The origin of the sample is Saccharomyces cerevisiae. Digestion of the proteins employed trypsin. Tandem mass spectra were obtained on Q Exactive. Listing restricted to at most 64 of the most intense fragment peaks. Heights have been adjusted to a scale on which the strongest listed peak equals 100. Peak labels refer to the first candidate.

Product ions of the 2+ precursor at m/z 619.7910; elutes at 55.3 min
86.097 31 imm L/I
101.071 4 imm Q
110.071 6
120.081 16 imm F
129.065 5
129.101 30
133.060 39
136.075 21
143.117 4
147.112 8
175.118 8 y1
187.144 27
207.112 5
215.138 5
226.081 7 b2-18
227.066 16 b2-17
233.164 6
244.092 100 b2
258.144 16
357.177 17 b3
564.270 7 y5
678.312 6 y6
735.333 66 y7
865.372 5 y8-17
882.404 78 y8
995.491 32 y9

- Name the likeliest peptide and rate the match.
  DQLFGNTNSSR, 99%

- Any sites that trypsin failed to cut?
  Zero missed sites.

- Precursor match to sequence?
  Computed m/z 619.7916, giving -1.0 ppm error.

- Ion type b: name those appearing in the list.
  b2 and b3.

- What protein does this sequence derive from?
  DNA polymerase epsilon catalytic subunit A (POL2, P21951), residues 1291 to 1301.